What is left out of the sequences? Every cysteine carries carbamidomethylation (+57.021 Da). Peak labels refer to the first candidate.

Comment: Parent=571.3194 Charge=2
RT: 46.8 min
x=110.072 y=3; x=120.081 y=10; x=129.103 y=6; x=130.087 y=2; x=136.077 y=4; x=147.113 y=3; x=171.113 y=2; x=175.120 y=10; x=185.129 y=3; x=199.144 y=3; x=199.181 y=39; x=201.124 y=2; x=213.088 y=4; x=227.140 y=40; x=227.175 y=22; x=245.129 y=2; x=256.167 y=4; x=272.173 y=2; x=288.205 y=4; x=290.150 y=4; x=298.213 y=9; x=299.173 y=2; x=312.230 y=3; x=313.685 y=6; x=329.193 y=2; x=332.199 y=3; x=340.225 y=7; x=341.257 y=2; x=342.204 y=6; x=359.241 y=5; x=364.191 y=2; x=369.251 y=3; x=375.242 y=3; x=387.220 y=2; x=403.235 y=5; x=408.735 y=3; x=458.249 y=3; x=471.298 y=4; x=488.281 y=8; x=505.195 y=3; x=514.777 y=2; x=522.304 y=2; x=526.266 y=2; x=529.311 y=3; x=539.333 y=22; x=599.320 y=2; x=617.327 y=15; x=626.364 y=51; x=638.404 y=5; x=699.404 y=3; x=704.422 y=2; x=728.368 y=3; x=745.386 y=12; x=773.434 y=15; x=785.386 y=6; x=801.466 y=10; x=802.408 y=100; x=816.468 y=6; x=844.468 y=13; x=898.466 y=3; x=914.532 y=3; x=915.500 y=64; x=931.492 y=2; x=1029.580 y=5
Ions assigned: 175.120 -> y1; 288.205 -> y2; 359.241 -> y3; 488.281 -> y4; 617.327 -> y5; 745.386 -> y6; 802.408 -> y7; 915.500 -> y8; 458.249 -> y8²⁺; 227.140 -> b2; 340.225 -> b3; 599.320 -> y5-H2O; 364.191 -> y6-H2O²⁺; 785.386 -> y7-NH3; 898.466 -> y8-NH3; 199.144 -> a2; 312.230 -> a3; 171.113 -> int LG; 185.129 -> int AL; 199.181 -> int IL-CO; 227.175 -> int IL; 299.173 -> int LGQ
Leading candidate: (ac)-AILGQEEALR
Assignment confidence: secure
PTMs: acetylation on the N-terminus
Elemental formula: C49H84N14O17
Calculated monoisotopic mass: 1140.6139 Da
Taxon: Homo sapiens
Observed mass: 1140.624 Da
Order not shown by the fragments: A1-I2

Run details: The sample analysed here came from Homo sapiens. For digestion, trypsin was used. The peptide ions were fragmented by HCD.